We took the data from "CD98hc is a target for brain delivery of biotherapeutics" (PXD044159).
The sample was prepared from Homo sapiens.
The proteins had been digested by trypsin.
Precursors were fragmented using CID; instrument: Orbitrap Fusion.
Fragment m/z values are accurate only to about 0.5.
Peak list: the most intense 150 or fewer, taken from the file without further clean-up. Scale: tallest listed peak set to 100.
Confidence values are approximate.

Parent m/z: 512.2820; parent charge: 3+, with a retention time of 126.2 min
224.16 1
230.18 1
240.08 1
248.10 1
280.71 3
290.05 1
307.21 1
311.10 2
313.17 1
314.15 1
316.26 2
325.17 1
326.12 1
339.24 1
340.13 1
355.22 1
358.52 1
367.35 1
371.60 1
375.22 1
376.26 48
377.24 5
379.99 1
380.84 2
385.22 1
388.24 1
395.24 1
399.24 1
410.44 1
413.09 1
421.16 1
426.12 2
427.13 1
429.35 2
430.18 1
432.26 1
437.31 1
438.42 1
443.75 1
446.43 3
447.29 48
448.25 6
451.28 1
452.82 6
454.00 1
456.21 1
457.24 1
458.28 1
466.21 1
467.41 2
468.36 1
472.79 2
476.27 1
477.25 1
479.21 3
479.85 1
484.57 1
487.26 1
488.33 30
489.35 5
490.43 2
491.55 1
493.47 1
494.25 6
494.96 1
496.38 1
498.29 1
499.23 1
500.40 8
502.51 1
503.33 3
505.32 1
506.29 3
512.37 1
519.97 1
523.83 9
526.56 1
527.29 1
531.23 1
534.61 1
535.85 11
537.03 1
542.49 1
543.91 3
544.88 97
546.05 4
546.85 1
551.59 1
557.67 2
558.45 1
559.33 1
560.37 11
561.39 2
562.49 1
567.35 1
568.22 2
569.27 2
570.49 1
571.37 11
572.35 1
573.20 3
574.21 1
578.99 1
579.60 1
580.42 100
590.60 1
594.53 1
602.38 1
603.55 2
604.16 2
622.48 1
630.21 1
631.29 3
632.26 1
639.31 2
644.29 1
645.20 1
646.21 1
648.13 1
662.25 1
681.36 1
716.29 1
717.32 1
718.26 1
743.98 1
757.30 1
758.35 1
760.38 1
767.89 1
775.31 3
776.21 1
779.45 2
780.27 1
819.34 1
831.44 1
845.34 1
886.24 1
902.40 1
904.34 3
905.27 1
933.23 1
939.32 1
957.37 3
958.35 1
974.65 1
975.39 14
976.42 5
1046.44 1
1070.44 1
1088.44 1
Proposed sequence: EQADFAIEALAK[TMT6plex]
Match confidence: favoured, 80%
Other candidates: EQADFALEALAK[TMT6plex] (outside chance, 15%)
The I/L forms fit the peaks equally well.
Peaks accounted for for the leading candidate:
280.71: y3++
376.26: y1
377.24: y1 iso1
380.84: y5++
426.12: b4-H2O
427.13: b4-H2O iso1
447.29: y2
448.25: y2 iso1
452.82: b8++
472.79: y7++
479.21: b9-H2O++
488.33: b9++
506.29: parent-H2O+++
535.85: b10-H2O++
544.88: b10++
560.37: y3
561.39: y3 iso1
571.37: b11-H2O++
573.20: b5-H2O
574.21: b5-H2O iso1
580.42: b11++
631.29: y4
632.26: y4 iso1
775.31: b7
776.21: b7 iso1
904.34: b8
905.27: b8 iso1
957.37: b9-H2O
958.35: b9-H2O iso1
975.39: b9
976.42: b9 iso1